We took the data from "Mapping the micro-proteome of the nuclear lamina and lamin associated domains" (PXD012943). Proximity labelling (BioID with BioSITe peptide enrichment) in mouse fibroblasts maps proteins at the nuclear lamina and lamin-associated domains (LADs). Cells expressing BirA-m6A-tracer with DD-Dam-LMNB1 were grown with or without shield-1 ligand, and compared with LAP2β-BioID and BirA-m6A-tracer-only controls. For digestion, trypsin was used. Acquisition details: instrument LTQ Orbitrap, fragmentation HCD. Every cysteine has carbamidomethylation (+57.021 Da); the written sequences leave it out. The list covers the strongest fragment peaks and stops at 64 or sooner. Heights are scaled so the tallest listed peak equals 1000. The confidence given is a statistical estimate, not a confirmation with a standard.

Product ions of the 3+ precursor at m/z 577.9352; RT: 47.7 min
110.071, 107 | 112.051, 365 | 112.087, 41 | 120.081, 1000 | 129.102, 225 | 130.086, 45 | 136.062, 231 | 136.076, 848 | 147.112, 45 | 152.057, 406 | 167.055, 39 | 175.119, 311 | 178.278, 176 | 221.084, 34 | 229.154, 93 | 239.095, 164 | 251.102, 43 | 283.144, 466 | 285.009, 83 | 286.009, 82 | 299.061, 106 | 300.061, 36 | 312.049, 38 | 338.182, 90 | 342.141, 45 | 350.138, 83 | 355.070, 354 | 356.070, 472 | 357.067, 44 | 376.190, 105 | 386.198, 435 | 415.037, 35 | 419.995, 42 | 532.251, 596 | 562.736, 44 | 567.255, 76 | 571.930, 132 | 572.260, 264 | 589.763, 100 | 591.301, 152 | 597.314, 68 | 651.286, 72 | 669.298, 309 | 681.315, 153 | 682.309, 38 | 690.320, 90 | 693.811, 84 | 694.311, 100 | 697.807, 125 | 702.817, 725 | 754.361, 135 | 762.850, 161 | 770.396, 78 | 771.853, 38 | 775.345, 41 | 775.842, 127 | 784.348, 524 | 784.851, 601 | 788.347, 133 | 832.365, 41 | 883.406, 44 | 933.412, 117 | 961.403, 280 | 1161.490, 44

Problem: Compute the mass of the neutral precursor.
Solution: The calculation (m/z − 1.00728) × 3 returns 1730.784 Da.

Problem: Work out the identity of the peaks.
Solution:
  175.119 y1 +R
  338.182 y2 +Y
  386.198 y5(2+) +YNR
  532.251 y7(2+) +YE
  589.763 y8(2+) +D
  669.298 b5
  832.365 b6 +Y
  961.403 b7 +E
  562.736 b8(2+) +Y
  697.807 b10(2+) +NR
  591.301 y4-NH3
  754.361 y5-NH3
  883.406 y6-NH3
  1161.490 y8-NH3
  702.817 y10-NH3(2+)
  784.348 y11-NH3(2+)
  651.286 b5-H2O
  283.144 a2
  933.412 a7
  571.930 prec-H2O(3+)
  572.260 prec-NH3(3+)
  251.102 YS internal
  112.087 R-NH3 immonium
  120.081 F immonium
  136.076 Y immonium
  784.851 y11-NH3(2+) 13C

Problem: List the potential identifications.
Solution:
1. FYSRDYEYNRYR, probability 99%

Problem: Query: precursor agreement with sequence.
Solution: +2.1 ppm, based on a calculated m/z of 577.9340.

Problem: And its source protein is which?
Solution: Heterogeneous nuclear ribonucleoprotein U-like protein 2 (Hnrnpul2, Q00PI9), residues 699 to 710; the same sequence is also encoded elsewhere (other genes: 1).

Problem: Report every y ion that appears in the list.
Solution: y1, y2, y5, y7 and y8.